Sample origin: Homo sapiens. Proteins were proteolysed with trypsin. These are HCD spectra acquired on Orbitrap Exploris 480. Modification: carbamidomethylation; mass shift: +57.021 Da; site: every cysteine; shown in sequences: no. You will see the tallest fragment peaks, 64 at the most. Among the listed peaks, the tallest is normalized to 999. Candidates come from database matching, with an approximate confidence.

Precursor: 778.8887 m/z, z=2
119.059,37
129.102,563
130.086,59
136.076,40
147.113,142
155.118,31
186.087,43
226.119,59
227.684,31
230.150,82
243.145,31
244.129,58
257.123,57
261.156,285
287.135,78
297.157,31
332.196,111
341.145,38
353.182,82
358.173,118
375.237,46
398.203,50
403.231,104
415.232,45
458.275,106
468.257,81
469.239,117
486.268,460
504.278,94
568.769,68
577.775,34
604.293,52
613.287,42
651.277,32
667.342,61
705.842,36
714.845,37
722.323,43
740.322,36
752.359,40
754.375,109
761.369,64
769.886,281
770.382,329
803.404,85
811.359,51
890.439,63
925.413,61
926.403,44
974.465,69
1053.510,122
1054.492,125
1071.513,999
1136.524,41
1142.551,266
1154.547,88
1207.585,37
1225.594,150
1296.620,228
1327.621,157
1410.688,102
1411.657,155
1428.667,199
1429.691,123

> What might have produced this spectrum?
KTGQAPGYSYTAANK (prob. 0.99)

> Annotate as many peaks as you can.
{"129.10": "y1-H2O", "130.09": "y1-NH3", "136.08": "imm. Y", "147.11": "y1", "186.09": "int. GQ", "226.12": "int. APG", "230.15": "b2", "243.15": "y2-H2O", "244.13": "y2-NH3", "257.12": "int. GQA", "261.16": "y2", "287.14": "int. TGQ", "297.16": "int. QAP", "332.20": "y3", "358.17": "int. TGQA", "398.20": "b4-NH3", "403.23": "y4", "415.23": "b4", "458.28": "a5", "468.26": "b5-H2O", "469.24": "b5-NH3", "486.27": "b5", "504.28": "y5", "568.77": "b11-H2O++", "577.78": "b11++", "604.29": "b12-H2O++", "667.34": "y6", "705.84": "b14++", "714.85": "y14++", "754.38": "y7", "769.89": "precursor-H2O++", "770.38": "precursor-NH3++", "803.40": "b8", "890.44": "b9", "974.47": "y9", "1053.51": "b10", "1054.49": "y10-NH3", "1071.51": "y10", "1136.52": "b11-H2O", "1142.55": "y11", "1154.55": "b11", "1207.59": "b12-H2O", "1225.59": "b12", "1296.62": "b13", "1327.62": "y13", "1410.69": "b14", "1411.66": "y14-NH3", "1428.67": "y14"}

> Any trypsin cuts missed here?
1, C-terminal to K1.

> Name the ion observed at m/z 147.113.
m/z 147.113 is identified as y1, representing the last residue (K), charge 1+.